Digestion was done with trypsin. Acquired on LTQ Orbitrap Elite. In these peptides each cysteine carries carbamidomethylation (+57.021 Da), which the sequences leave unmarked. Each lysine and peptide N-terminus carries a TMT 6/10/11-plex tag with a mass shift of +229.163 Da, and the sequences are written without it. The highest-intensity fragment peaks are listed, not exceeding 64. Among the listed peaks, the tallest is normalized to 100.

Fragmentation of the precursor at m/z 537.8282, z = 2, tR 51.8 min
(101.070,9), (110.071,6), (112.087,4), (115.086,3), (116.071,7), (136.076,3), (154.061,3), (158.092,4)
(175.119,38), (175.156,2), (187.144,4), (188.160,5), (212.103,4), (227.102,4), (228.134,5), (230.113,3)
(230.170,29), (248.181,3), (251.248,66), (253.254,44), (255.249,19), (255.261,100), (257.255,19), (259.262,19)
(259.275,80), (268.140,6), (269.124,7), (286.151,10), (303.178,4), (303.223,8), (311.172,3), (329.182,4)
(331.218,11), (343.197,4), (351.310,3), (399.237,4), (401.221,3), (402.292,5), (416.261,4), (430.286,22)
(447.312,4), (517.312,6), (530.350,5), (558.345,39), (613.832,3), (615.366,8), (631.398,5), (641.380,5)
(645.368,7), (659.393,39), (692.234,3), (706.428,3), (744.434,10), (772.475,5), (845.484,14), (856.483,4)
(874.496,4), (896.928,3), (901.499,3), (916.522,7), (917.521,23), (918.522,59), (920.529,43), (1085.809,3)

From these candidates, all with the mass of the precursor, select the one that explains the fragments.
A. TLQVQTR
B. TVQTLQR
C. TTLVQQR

B: TVQTLQR. b and y ions with a match: 3 for A, 11 for B and 5 for C.

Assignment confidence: 99%
Marked peaks:
Q immonium: 101.070
R-NH3 immonium: 112.087
y1-NH3: 158.092
y1: 175.119
intact tag: 230.170
y2-NH3: 286.151
y2: 303.178
a1: 303.223
int VQT-H2O: 311.172
int VQT: 329.182
b1: 331.218
int QTL: 343.197
y3-NH3: 399.237
a2: 402.292
y3: 416.261
b2: 430.286
y4: 517.312
a3: 530.350
b3: 558.345
a4: 631.398
b4-H2O: 641.380
y5: 645.368
b4: 659.393
y6: 744.434
b5: 772.475